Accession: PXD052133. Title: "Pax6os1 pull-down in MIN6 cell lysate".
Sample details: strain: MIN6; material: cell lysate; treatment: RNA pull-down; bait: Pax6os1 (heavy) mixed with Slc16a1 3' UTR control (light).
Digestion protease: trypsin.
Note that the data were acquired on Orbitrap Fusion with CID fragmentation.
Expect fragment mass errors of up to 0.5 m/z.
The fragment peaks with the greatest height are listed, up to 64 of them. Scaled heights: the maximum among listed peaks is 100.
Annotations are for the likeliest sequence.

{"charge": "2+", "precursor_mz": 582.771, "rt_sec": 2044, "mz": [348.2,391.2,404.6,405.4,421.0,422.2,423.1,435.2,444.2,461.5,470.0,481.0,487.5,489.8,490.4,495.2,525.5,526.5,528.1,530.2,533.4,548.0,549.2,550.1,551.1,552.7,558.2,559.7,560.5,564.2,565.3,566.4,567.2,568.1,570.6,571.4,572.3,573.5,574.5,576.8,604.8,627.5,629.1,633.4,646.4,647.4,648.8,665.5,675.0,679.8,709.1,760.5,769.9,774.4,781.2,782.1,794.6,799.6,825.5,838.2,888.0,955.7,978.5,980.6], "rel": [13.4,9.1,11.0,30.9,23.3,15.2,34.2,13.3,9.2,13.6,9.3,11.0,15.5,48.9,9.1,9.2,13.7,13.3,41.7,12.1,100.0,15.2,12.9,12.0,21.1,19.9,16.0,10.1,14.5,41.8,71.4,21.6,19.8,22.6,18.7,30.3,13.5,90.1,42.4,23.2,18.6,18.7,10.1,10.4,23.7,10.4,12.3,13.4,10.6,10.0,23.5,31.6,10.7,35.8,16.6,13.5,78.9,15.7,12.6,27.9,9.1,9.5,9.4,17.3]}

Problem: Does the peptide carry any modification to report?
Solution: Yes, report oxidation on M4 and a heavy SILAC label on R10.

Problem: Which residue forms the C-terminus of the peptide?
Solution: Arginine (R)

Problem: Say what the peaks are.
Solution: 348.2 is y2; 391.2 is b4; 405.4 is y3; 461.5 is y7 2+; 489.8 is y8 2+; 533.4 is y4; 573.5 is prec-H2O 2+; 646.4 is y5; 647.4 is y5 isotope; 760.5 is b7; 774.4 is y6; 978.5 is y8; 980.6 is b9

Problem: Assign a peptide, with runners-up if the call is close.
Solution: DAGM[+15.9949]QLQGYR[+10.0083] (0.99)

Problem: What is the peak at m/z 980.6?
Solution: Peak m/z 980.6 -> b9: the first 9 residues (DAGMQLQGY), charge 1+.

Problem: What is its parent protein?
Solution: Aspartate aminotransferase, mitochondrial (Got2, P05202), residues 171 to 180.